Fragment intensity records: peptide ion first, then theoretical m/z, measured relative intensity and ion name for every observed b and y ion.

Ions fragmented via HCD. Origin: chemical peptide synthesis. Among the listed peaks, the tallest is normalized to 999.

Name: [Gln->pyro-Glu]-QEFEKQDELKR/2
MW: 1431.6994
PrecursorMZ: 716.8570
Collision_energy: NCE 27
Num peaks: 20
175.119 539 y(1)+
241.082 30 b(2)+
303.214 140 y(2)+
388.150 240 b(3)+
416.298 210 y(3)+
458.764 679 y(7)++
517.193 110 b(4)+
523.285 230 y(8)++
545.341 470 y(4)+
596.820 579 y(9)++
645.288 70 b(5)+
660.367 569 y(5)+
773.346 140 b(6)+
788.426 999 y(6)+
888.373 270 b(7)+
916.521 400 y(7)+
1017.416 80 b(8)+
1045.564 100 y(8)+
1130.500 80 b(9)+
1258.595 180 b(10)+

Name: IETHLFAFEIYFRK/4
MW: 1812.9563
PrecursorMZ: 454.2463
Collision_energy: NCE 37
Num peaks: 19
147.113 40 y(1)+
243.134 70 b(2)+
303.214 50 y(2)+
307.176 100 y(4)++
363.719 20 y(5)++
450.282 420 y(3)+
481.241 210 b(4)+
594.325 70 b(5)+
601.316 10 b(10)++
613.346 999 y(4)+
726.430 430 y(5)+
741.393 60 b(6)+
812.430 110 b(7)+
855.472 250 y(6)+
959.499 10 b(8)+
1002.541 70 y(7)+
1073.578 60 y(8)+
1088.541 10 b(9)+
1220.646 20 y(9)+

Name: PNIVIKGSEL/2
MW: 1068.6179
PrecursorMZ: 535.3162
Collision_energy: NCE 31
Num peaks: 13
132.102 90 y(1)+
212.103 999 b(2)+
325.187 370 b(3)+
424.255 170 b(4)+
469.769 100 b(9)++
533.293 420 y(5)+
537.340 60 b(5)+
646.377 460 y(6)+
745.445 460 y(7)+
809.488 20 b(8)+
858.529 290 y(8)+
938.531 30 b(9)+
972.572 220 y(9)+

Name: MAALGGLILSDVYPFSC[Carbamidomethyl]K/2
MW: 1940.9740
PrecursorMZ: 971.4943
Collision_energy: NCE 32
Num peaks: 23
147.113 20 y(1)+
203.085 180 b(2)+
274.122 460 b(3)+
307.143 80 y(2)+
387.206 40 b(4)+
394.175 170 y(3)+
444.228 20 b(5)+
501.249 110 b(6)+
541.244 40 y(4)+
614.333 160 b(7)+
638.297 999 y(5)+
727.417 90 b(8)+
801.360 280 y(6)+
840.501 20 b(9)+
900.428 120 y(7)+
1015.455 120 y(8)+
1102.487 300 y(9)+
1215.571 380 y(10)+
1328.656 240 y(11)+
1441.740 40 y(12)+
1498.761 90 y(13)+
1555.782 190 y(14)+
1668.867 20 y(15)+

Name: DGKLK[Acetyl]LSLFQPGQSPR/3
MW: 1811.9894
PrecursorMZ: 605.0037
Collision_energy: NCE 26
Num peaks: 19
272.172 20 y(2)+
321.172 290 y(6)++
359.204 30 y(3)+
385.201 10 y(7)++
392.732 30 b(7)++
449.274 50 b(8)++
487.262 20 y(4)+
522.808 50 b(9)++
544.284 60 y(5)+
584.340 50 b(5)+
586.837 30 b(10)++
641.337 999 y(6)+
697.424 80 b(6)+
769.395 110 y(7)+
784.456 80 b(7)+
897.540 230 b(8)+
916.464 50 y(8)+
1044.609 90 b(9)+
1172.667 60 b(10)+

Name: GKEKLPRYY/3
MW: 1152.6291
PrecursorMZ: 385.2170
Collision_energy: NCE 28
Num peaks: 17
182.081 50 y(1)+
186.124 100 b(2)+
278.676 190 b(5)++
299.653 190 y(4)++
315.166 80 b(3)+
345.145 20 y(2)+
356.195 20 y(5)++
405.253 40 b(7)++
420.242 30 y(6)++
443.261 120 b(4)+
484.764 80 y(7)++
486.785 20 b(8)++
501.246 70 y(3)+
548.811 10 y(8)++
556.345 20 b(5)+
598.298 999 y(4)+
711.382 100 y(5)+

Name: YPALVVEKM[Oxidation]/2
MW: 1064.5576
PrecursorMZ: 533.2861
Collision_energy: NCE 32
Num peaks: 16
166.053 330 y(1)+
261.123 430 b(2)+
294.148 450 y(2)+
332.160 370 b(3)+
423.191 340 y(3)+
445.245 160 b(4)+
451.754 999 y(8)++
522.259 599 y(4)+
544.313 100 b(5)+
621.328 619 y(5)+
643.381 50 b(6)+
734.412 509 y(6)+
772.424 40 b(7)+
805.449 599 y(7)+
900.519 30 b(8)+
902.502 230 y(8)+

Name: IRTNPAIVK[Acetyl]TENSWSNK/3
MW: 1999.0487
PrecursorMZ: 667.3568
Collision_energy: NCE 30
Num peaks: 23
147.113 170 y(1)+
261.156 110 y(2)+
291.672 320 b(5)++
327.190 320 b(6)++
348.188 300 y(3)+
383.732 110 b(7)++
433.266 30 b(8)++
485.283 519 b(4)+
518.319 90 b(9)++
534.267 170 y(4)+
568.273 100 y(9)++
617.807 30 y(10)++
621.299 170 y(5)+
653.373 959 b(6)+
735.342 320 y(6)+
766.457 999 b(7)+
864.385 310 y(7)+
865.525 410 b(8)+
965.432 889 y(8)+
1035.631 150 b(9)+
1135.538 410 y(9)+
1234.606 250 y(10)+
1347.690 60 y(11)+

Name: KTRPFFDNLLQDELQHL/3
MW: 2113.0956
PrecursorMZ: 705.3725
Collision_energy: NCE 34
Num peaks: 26
132.102 210 y(1)+
269.161 999 y(2)+
386.251 110 b(3)+
389.224 60 b(6)++
397.219 180 y(3)+
441.719 20 y(7)++
446.737 220 b(7)++
503.759 609 b(8)++
510.303 170 y(4)+
560.301 569 b(9)++
616.843 170 b(10)++
630.372 60 b(5)+
639.346 160 y(5)+
738.386 70 b(12)++
754.373 400 y(6)+
777.441 60 b(6)+
802.907 40 b(13)++
859.449 60 b(14)++
882.432 340 y(7)+
892.468 200 b(7)+
923.478 50 b(15)++
993.508 40 y(16)++
995.516 240 y(8)+
1006.510 370 b(8)+
1119.595 200 b(9)+
1232.679 70 b(10)+

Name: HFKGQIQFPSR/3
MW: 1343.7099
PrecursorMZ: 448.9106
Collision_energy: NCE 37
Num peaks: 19
175.119 400 y(1)+
180.106 120 y(3)++
235.629 20 b(4)++
253.640 20 y(4)++
262.151 140 y(2)+
285.135 460 b(2)+
299.658 70 b(5)++
356.200 50 b(6)++
359.204 999 y(3)+
413.230 50 b(3)+
470.251 50 b(4)+
506.272 839 y(4)+
530.799 20 y(9)++
598.310 240 b(5)+
634.331 460 y(5)+
747.415 110 y(6)+
839.452 20 b(7)+
875.473 10 y(7)+
932.495 100 y(8)+